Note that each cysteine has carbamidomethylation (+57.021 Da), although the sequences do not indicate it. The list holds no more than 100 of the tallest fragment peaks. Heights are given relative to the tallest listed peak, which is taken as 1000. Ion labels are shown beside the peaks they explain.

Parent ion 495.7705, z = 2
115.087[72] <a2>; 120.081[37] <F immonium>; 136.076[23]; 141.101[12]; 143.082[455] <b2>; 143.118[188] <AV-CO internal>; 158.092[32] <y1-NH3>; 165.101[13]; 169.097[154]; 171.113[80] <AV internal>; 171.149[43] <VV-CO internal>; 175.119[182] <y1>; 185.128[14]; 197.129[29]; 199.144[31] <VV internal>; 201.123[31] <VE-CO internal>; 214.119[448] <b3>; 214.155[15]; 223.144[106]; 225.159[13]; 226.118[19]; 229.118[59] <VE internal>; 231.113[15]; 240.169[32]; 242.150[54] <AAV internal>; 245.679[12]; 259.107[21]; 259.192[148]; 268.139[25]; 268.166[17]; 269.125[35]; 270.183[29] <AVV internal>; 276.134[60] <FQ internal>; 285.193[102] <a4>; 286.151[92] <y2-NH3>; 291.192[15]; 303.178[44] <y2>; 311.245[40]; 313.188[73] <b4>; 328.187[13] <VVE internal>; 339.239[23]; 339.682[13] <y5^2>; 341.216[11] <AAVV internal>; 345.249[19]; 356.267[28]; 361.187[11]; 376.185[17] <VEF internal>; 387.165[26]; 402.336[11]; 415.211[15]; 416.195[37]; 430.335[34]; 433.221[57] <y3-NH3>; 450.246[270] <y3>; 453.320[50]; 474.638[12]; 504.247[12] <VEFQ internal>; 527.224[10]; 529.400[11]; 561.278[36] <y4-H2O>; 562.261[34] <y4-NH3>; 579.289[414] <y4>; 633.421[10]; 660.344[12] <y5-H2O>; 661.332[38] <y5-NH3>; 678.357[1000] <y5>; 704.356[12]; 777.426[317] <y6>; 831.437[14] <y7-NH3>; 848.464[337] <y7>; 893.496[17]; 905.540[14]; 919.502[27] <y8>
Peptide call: AAAVVEFQR, high, 99%
Modified residues: none; Elemental formula: C44H71N13O13; Calculated monoisotopic mass: 989.5294 Da; Matched intensity: 81%; Backbone bonds with an ion: 8 of 8; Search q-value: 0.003; Protein match: 26S proteasome non-ATPase regulatory subunit 11 (Psmd11, Q8BG32); Position in protein: 3-11; Taxon: Mus musculus; Precursor neutral mass: 989.526 Da; Peptide ends: one end was not made by the enzyme

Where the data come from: Material from Mus musculus was analysed. Sample conditions: strain: C57BL/6; material: primary cortical neurons (embryonic, 7 days in vitro); medium: neurobasal medium with B27; extract: N-terminal peptide enrichment (TAILS); fraction: fraction 1. Digested with trypsin. The mass spectrometer used was LTQ Orbitrap, with HCD as the fragmentation method.